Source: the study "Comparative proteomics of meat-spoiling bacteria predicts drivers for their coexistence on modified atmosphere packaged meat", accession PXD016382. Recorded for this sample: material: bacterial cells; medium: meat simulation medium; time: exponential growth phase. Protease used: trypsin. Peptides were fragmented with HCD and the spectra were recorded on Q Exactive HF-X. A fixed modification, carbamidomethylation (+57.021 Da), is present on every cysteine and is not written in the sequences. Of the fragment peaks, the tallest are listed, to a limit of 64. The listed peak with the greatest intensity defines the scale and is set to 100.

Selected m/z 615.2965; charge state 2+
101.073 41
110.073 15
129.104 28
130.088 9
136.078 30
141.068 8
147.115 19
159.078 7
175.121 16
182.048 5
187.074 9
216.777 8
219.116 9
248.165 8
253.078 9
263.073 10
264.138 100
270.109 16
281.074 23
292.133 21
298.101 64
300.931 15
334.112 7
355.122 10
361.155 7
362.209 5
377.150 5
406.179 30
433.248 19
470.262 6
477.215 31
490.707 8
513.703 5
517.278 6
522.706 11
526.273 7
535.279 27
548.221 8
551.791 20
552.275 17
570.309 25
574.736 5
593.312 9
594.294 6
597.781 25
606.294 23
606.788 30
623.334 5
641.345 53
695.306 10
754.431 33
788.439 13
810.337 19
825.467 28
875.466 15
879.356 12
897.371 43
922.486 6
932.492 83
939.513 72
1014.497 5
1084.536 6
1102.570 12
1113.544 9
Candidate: CHGSGTLNVER - firm
Mods: only the fixed ones
Calculated monoisotopic mass: 1228.5619 Da
Precursor mass error: +13.5 ppm
Matched intensity: 28%
Cleavages seen: 6 of 10
Source protein: Chaperone protein DnaJ (dnaJ, A0AAW9K179)
Residues: 174-184
Precursor neutral mass: 1228.578 Da
Residues the ladder does not order: G5-L7, N8-E10
Identified fragments: 110.07 [imm(H)], 175.12 [y1], 270.11 [a2], 298.10 [b2], 355.12 [b3], 517.28 [y4], 526.27 [y10-H2O^2+], 535.28 [y10^2+], 606.29 [prec-H2O^2+], 606.79 [prec-NH3^2+], 695.31 [b7-H2O], 788.44 [y7], 810.34 [b8-NH3], 875.47 [y8], 932.49 [y9]